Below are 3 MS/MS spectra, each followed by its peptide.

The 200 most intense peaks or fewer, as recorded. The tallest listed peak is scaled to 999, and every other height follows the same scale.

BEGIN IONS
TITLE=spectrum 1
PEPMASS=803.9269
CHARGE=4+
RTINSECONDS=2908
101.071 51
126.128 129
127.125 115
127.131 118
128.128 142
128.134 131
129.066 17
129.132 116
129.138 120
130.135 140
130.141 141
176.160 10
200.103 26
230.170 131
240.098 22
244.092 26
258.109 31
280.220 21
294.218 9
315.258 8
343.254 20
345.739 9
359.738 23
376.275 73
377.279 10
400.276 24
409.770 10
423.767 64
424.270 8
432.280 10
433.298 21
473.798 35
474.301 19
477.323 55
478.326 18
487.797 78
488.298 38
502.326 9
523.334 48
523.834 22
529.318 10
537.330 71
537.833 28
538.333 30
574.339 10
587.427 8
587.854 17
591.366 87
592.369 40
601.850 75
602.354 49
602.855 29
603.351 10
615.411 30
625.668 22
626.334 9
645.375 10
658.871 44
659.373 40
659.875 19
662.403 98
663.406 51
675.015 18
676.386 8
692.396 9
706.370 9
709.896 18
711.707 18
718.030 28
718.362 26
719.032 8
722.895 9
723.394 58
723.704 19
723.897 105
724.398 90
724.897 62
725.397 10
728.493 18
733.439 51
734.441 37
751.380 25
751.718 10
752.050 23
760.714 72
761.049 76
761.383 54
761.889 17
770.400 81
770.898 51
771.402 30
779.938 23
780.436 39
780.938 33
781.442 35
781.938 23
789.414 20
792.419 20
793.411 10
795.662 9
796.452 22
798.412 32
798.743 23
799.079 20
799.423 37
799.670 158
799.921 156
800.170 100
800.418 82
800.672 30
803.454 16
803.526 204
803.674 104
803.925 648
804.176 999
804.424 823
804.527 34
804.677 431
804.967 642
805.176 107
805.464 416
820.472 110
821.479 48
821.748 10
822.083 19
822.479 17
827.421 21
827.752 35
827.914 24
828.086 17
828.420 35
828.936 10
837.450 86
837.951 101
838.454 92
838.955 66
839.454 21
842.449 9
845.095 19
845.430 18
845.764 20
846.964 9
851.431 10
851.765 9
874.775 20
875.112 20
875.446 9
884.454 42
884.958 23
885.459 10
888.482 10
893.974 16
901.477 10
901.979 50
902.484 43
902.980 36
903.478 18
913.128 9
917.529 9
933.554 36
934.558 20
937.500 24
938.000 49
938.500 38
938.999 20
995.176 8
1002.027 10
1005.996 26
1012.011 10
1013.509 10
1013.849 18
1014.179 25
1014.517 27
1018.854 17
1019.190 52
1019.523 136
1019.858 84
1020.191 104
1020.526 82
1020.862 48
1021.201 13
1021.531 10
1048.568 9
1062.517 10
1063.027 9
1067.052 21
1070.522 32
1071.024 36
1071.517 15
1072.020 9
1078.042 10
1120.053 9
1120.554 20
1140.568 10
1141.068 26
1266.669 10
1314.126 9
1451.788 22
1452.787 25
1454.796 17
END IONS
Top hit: (tmt)-K(tmt)MQQVENELDQAQEQLSAANTK(tmt) and a sodium ion in place of a proton (+21.982 Da), position not fixed by the fragments, strong
From protein: Tropomyosin (A4URH3)
Residues: 49-70
Assignments: imm Q 101.071 | tag reporter 126.128 | tag reporter 127.125 | tag reporter 127.131 | tag reporter 128.128 | tag reporter 128.134 | tag reporter 129.132 | tag reporter 129.138 | tag reporter 130.135 | tag reporter 130.141 | int. QA 200.103 | tag ion 230.170 | int. EN 244.092 | b1²⁺ 294.218 | b2²⁺ 359.738 | y1 376.275 | y1 13C 377.279 | b3²⁺ 423.767 | b3²⁺ 13C 424.270 | y2 477.323 | y2 13C 478.326 | b4²⁺ 487.797 | b4²⁺ 13C 488.298 | b5²⁺ 537.330 | b5²⁺ 13C 537.833 | b5²⁺ 13C2 538.333 | y3-NH3 574.339 | b1 587.427 | y3 591.366 | y3 13C 592.369 | b6²⁺ 601.850 | b6²⁺ 13C 602.354 | b6²⁺ 13C2 602.855 | y4-NH3 645.375 | b7²⁺ 658.871 | b7²⁺ 13C 659.373 | b7²⁺ 13C2 659.875 | y4 662.403 | y4 13C 663.406 | y11²⁺ 706.370 | b8²⁺ 723.394 | y5 733.439 | y5 13C 734.441 | y12²⁺ 770.400 | y12²⁺ 13C 770.898 | y12²⁺ 13C2 771.402 | b9²⁺ 779.938 | b9²⁺ 13C 780.436 | b9²⁺ 13C2 780.938 | b9²⁺ 13C3 781.442 | prec-H2O⁴⁺ 799.423 | prec-NH3⁴⁺ 799.670 | prec-NH3⁴⁺ 13C 799.921 | prec-NH3⁴⁺ 13C2 800.170 | prec-NH3⁴⁺ 13C3 800.418 | prec⁴⁺ 803.925 | prec⁴⁺ 13C 804.176 | prec⁴⁺ 13C2 804.424 | prec⁴⁺ 13C3 804.677 | y6 820.472 | y6 13C 821.479 | y6 13C2 822.479 | y13²⁺ 827.914 | y13²⁺ 13C 828.420 | b10-NH3²⁺ 828.936 | b10²⁺ 837.450 | b10²⁺ 13C 837.951 | b10²⁺ 13C2 838.454 | b10²⁺ 13C3 838.955 | y14²⁺ 884.454 | y14²⁺ 13C 884.958 | y14²⁺ 13C2 885.459 | b11²⁺ 901.477 | y7 933.554 | y7 13C 934.558 | y16²⁺ 1005.996 | y17²⁺ 1070.522 | y17²⁺ 13C 1071.024 | y17²⁺ 13C2 1071.517 | y17²⁺ 13C3 1072.020 | y18²⁺ 1120.053 | y18²⁺ 13C 1120.554 | b15²⁺ 1140.568 | b15²⁺ 13C 1141.068

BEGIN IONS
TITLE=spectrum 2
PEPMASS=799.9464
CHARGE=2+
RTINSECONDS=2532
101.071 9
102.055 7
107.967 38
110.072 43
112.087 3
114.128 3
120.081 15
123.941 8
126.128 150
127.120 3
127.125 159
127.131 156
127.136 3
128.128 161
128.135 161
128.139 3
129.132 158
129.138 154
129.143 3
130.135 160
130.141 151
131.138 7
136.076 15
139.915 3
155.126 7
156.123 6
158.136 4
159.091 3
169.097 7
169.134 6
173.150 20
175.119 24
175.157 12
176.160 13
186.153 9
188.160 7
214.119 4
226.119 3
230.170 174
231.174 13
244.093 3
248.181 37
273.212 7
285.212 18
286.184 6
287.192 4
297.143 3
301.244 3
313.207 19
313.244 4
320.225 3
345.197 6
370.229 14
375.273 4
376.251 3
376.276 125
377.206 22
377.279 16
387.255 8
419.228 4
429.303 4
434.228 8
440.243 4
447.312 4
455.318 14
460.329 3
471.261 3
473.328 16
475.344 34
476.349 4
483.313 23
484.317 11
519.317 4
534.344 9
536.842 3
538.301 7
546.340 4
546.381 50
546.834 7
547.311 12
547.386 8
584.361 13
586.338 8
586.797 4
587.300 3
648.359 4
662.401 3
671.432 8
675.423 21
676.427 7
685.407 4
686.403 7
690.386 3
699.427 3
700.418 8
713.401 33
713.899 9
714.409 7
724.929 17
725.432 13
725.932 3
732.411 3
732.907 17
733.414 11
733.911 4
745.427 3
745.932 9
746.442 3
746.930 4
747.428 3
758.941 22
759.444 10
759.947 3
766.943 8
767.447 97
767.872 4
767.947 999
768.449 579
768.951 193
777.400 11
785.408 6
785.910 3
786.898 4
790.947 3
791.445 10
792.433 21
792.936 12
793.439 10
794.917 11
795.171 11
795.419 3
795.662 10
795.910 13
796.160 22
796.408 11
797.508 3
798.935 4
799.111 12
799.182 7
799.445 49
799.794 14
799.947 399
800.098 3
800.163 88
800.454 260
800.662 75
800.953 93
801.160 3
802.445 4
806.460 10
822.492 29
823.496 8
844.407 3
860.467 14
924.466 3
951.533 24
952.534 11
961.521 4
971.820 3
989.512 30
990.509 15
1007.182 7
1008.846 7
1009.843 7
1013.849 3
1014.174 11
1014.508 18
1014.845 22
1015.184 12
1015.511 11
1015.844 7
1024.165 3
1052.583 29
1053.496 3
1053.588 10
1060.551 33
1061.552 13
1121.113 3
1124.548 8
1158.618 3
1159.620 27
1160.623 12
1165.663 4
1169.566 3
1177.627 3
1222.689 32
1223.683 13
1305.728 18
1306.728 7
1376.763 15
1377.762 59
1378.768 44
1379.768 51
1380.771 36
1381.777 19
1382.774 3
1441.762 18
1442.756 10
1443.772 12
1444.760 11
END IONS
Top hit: (tmt)-M(ox)GLTEFQ(deam)AVK(tmt), very strong
Calculated mass: 1597.8791 Da
From protein: Arginine kinase (Q9NH48)
Residues: 331-340
Order taken from the database: none
Assignments: imm E 102.055 | imm F 120.081 | tag reporter 126.128 | tag reporter 127.120 | tag reporter 127.125 | tag reporter 127.131 | tag reporter 127.136 | tag reporter 128.128 | tag reporter 128.135 | tag reporter 128.139 | tag reporter 129.132 | tag reporter 129.138 | tag reporter 129.143 | tag reporter 130.135 | tag reporter 130.141 | tag reporter 131.138 | tag ion 230.170 | tag ion 13C 231.174 | b2-CH4SO 370.229 | y1 376.276 | b1 377.206 | y1 13C 377.279 | b2 434.228 | y2 475.344 | y2 13C 476.349 | b3-CH4SO 483.313 | b3-CH4SO 13C 484.317 | a3 519.317 | y3 546.381 | b3 547.311 | y3 13C 547.386 | b4-CH4SO 584.361 | b4 648.359 | y4 675.423 | y4 13C 676.427 | b5-CH4SO 713.401 | b5-CH4SO 13C 714.409 | prec-CH4SO²⁺ 767.947 | prec-CH4SO²⁺ 13C 768.449 | prec-CH4SO²⁺ 13C2 768.951 | b5 777.400 | prec-H2O²⁺ 790.947 | prec²⁺ 799.947 | prec²⁺ 13C 800.454 | prec²⁺ 13C2 800.953 | y5 822.492 | y5 13C 823.496 | b6-CH4SO 860.467 | b6 924.466 | y6 951.533 | y6 13C 952.534 | b7-CH4SO 989.512 | b7-CH4SO 13C 990.509 | y7 1052.583 | y7 13C 1053.588 | b8-CH4SO 1060.551 | b8-CH4SO 13C 1061.552 | b8 1124.548 | b9-CH4SO 1159.620 | b9-CH4SO 13C 1160.623 | y8 1165.663 | y9 1222.689 | y9 13C 1223.683

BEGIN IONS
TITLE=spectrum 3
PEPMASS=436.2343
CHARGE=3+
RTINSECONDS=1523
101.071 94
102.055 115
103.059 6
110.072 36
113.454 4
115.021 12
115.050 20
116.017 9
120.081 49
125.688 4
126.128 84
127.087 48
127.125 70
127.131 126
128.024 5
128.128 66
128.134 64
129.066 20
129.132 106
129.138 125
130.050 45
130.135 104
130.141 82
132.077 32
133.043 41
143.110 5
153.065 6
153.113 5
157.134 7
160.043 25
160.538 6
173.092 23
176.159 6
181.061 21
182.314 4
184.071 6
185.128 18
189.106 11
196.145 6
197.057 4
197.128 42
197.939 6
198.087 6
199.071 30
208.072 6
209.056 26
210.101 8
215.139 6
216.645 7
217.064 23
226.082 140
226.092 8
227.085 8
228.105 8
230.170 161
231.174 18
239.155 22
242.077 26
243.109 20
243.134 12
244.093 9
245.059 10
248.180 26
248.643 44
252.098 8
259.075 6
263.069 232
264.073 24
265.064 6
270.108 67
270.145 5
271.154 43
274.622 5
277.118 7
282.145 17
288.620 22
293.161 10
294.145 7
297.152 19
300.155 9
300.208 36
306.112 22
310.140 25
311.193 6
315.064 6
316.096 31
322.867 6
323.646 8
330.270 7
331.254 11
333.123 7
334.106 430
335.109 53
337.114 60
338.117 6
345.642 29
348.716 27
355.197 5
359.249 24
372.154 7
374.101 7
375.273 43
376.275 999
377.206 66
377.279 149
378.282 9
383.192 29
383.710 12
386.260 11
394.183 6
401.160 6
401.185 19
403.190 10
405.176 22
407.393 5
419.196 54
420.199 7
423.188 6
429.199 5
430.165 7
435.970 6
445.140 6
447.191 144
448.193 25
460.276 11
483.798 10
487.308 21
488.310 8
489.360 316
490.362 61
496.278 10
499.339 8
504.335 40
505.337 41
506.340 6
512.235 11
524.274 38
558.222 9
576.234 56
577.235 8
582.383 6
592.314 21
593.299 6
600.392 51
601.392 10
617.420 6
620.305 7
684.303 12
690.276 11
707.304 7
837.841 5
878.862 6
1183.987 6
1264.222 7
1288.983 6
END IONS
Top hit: M(ox)DALENQLK(tmt), very strong
Calculated mass: 1305.6801 Da
From protein: Tropomyosin (A4URH3)
Residues: 141-149
Order taken from the database: M1-D2
Assignments: imm Q 101.071 | imm E 102.055 | imm E 13C 103.059 | tag reporter 126.128 | tag reporter 127.125 | tag reporter 127.131 | tag reporter 128.128 | tag reporter 128.134 | tag reporter 129.132 | tag reporter 129.138 | tag reporter 130.135 | tag reporter 130.141 | int. AL-CO 157.134 | int. AL 185.128 | b2-CH4SO 199.071 | int. LE-CO 215.139 | int. EN-H2O 226.082 | int. EN-H2O 13C 227.085 | tag ion 230.170 | tag ion 13C 231.174 | int. NQ 243.109 | int. LE 243.134 | int. EN 244.093 | b2-H2O 245.059 | b2 263.069 | b2 13C 264.073 | b3-CH4SO 270.108 | int. DAL 300.155 | a3 306.112 | b3-H2O 316.096 | b3 334.106 | b3 13C 335.109 | y1-NH3 359.249 | y1 376.275 | y1 13C 377.279 | y1 13C2 378.282 | b4-CH4SO 383.192 | a4 419.196 | a4 13C 420.199 | int. DALE 429.199 | b4 447.191 | b4 13C 448.193 | y2 489.360 | y2 13C 490.362 | b5-CH4SO 512.235 | b5-H2O 558.222 | b5 576.234 | b5 13C 577.235 | y3-NH3 600.392 | y3-NH3 13C 601.392 | y3 617.420 | b6 690.276

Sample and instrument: Origin (species): Eriocheir sinensis. Proteome profiling of the androgenic gland of the Chinese mitten crab, part of a genome project that combined multiple omics to study sexual development. Androgenic gland samples from three crabs were analysed with no experimental groups. The sample: material: androgenic gland. Cleaved with trypsin. Fragmentation: HCD; instrument: Q Exactive HF.